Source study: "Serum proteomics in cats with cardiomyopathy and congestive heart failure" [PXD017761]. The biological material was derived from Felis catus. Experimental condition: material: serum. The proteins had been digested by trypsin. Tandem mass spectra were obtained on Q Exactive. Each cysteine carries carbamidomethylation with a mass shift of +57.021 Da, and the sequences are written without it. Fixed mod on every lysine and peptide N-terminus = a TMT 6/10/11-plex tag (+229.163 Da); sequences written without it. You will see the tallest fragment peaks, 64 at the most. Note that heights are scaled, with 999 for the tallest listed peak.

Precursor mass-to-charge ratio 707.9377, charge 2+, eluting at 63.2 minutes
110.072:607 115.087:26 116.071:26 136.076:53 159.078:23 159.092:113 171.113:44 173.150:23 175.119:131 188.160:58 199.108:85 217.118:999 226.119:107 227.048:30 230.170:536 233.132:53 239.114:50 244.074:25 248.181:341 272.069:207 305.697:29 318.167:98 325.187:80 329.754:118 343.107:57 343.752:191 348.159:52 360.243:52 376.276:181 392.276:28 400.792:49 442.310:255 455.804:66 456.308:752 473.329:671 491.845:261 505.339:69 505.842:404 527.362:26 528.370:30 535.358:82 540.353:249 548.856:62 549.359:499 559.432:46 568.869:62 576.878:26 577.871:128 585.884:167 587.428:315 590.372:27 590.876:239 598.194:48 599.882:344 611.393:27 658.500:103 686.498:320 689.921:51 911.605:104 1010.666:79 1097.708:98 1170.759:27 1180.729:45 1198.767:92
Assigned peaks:
m/z 199.11: y2-H2O
m/z 217.12: y2
m/z 226.12: internal-PQ
m/z 230.17: intact tag
m/z 318.17: y3
m/z 325.19: internal-VPQ
m/z 456.31: b4^2
m/z 505.84: b5^2
m/z 540.35: b6-H2O^2
m/z 549.36: b6^2
m/z 559.43: a1
m/z 587.43: b1
m/z 590.88: b7-H2O^2
m/z 599.88: b7^2
m/z 658.50: a2
m/z 686.50: b2
m/z 911.61: b4
m/z 1097.71: b6
m/z 1170.76: a7
m/z 1198.77: b7
Rank 1: KVPQVSTPT
Estimated confidence: very strong
Competing matches: none found
PTMs: only the fixed ones
Molecular formula: C58[13C]8H113N13[15N]2O18
Mass error: +0.8 ppm
Share of listed intensity explained: 54%
Backbone bonds with an ion: 6 of 8
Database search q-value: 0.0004
Residues the ladder does not order: P3-Q4, P8-T9